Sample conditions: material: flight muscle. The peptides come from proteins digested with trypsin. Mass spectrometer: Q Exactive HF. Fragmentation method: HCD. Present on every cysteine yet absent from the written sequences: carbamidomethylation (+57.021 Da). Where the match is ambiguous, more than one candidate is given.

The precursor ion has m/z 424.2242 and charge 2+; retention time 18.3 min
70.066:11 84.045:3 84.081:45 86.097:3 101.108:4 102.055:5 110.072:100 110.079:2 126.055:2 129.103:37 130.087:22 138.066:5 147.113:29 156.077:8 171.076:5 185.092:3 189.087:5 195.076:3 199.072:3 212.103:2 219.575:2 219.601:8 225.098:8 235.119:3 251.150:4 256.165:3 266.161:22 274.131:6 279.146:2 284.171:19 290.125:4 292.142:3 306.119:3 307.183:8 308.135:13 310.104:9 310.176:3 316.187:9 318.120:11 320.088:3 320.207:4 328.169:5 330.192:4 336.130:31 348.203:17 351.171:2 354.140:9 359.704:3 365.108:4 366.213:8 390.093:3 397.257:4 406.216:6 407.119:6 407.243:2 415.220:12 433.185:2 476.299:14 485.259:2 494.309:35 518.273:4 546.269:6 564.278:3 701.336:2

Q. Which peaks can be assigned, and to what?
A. 147.113 -> y1; 284.171 -> y2; 397.257 -> y3; 494.309 -> y4; 316.187 -> y5²⁺; 359.704 -> y6²⁺; 354.140 -> b3; 564.278 -> b5; 701.336 -> b6; 351.171 -> b6²⁺; 129.103 -> y1-H2O; 130.087 -> y1-NH3; 266.161 -> y2-H2O; 476.299 -> y4-H2O; 199.072 -> b2-H2O; 336.130 -> b3-H2O; 433.185 -> b4-H2O; 546.269 -> b5-H2O; 102.055 -> a1; 189.087 -> a2; 415.220 -> precursor-H2O²⁺; 225.098 -> int SH; 235.119 -> int HP; 251.150 -> int LH; 348.203 -> int HPL; 485.259 -> int HPLH; 70.066 -> immonium P; 84.045 -> immonium E-H2O; 84.081 -> immonium K-NH3; 86.097 -> immonium L/I; 101.108 -> immonium K; 110.072 -> immonium H

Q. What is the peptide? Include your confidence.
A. ESHPLHK
Estimated probability: 0.99

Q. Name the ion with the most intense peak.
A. m/z: 110.072 | Ion: immonium H | Description: the immonium ion of histidine

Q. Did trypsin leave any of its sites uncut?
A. No missed sites.

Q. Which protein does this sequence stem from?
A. ATP-dependent zinc metalloprotease YME1L (YME1L, F3YDF1), residues 576 to 582.